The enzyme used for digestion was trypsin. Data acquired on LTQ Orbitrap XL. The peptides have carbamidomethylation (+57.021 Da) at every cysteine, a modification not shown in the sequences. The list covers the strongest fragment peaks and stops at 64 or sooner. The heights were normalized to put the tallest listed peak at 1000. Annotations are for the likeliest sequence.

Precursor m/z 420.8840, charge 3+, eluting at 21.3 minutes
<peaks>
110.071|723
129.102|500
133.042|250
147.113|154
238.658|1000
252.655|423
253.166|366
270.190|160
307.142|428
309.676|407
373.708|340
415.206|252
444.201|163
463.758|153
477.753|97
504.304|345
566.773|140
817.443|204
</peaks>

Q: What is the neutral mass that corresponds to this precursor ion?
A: 1259.630 Da, where the mass equals 3 times (m/z − 1.00728).

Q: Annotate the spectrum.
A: 147.11 is y1; 307.14 is y2; 444.20 is y3; 270.19 is b2; 504.30 is b4; 252.66 is b4 2+; 309.68 is b5 2+; 373.71 is b6 2+; 817.44 is b7; 477.75 is b8 2+; 129.10 is y1-H2O; 253.17 is b2-NH3; 415.21 is parent-NH3 3+; 110.07 is Imm-H; 133.04 is Imm-C(cam)

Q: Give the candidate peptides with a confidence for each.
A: LRPHNQAHCK (prob. 99%)

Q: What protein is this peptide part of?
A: DNA-binding transcriptional dual regulator (fnrA, Q88F34), residues 7 to 16.

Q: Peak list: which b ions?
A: b2, b4, b5, b6, b7 and b8.